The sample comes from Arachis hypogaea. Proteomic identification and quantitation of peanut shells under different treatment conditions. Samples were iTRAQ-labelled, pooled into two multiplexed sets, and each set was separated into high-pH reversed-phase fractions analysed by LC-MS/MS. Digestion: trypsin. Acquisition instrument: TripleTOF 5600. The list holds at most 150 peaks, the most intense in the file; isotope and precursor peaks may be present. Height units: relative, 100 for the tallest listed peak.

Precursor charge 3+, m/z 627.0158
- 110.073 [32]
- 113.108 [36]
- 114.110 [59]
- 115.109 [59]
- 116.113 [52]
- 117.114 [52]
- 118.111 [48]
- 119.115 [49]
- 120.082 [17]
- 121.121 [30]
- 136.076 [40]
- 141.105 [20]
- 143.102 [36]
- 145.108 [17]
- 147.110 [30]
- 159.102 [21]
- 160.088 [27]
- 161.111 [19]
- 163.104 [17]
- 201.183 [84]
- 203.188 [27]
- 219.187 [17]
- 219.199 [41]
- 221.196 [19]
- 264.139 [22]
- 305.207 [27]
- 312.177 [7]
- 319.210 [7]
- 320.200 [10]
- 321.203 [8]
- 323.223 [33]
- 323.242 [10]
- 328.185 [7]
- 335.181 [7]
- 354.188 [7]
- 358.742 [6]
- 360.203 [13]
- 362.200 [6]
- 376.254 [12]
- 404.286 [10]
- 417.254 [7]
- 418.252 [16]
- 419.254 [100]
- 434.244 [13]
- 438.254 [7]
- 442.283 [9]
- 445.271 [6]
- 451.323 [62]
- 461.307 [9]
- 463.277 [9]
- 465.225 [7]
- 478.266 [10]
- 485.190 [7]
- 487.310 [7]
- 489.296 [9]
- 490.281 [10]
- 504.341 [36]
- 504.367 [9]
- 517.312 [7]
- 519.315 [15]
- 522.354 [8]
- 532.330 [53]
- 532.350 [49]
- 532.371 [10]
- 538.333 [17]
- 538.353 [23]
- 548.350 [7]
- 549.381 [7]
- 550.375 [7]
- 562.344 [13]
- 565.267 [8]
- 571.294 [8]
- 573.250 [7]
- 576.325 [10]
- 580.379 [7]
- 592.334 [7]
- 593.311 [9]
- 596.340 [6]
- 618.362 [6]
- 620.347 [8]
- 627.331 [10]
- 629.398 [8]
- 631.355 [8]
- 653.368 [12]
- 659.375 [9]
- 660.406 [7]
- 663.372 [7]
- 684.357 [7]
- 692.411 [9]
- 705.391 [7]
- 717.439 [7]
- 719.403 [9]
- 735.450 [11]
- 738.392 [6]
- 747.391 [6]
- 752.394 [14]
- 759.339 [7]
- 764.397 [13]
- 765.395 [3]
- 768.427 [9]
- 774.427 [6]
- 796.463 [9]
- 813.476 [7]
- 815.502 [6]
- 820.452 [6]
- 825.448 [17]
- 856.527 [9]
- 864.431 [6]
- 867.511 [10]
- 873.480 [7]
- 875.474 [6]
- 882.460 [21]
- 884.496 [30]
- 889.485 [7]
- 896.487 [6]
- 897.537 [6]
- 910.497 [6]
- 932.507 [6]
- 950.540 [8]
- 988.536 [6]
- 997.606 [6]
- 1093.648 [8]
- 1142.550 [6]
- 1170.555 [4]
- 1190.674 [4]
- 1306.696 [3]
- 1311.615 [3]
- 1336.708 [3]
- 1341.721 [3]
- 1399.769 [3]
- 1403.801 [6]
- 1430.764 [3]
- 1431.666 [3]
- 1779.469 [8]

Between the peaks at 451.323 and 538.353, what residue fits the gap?
Between the peaks lies a gap of 87.030, matching serine (S), for which the residue mass is 87.032.

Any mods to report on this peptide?
Yes, record an iTRAQ 8-plex tag on the N-terminus and an iTRAQ 8-plex tag on K13.

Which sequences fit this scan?
(+304.21)-NLPPSALGGDDSK(+304.21)
Confidence: very high

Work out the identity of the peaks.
{"113.108": "tag reporter", "114.110": "tag reporter", "115.109": "tag reporter", "116.113": "tag reporter", "117.114": "tag reporter", "118.111": "tag reporter", "119.115": "tag reporter", "121.121": "tag reporter", "419.254": "b1", "451.323": "y1", "504.341": "a2", "532.330": "b2", "538.353": "y2", "629.398": "b3", "653.368": "y3", "796.463": "b5-NH3", "813.476": "b5", "864.431": "y6-H2O", "882.460": "y6", "997.606": "b7", "1093.648": "b9-H2O", "1341.721": "b11"}

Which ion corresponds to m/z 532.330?
The peak at m/z 532.330 is the ion b2, which here means the first 2 residues (NL), charge 1+.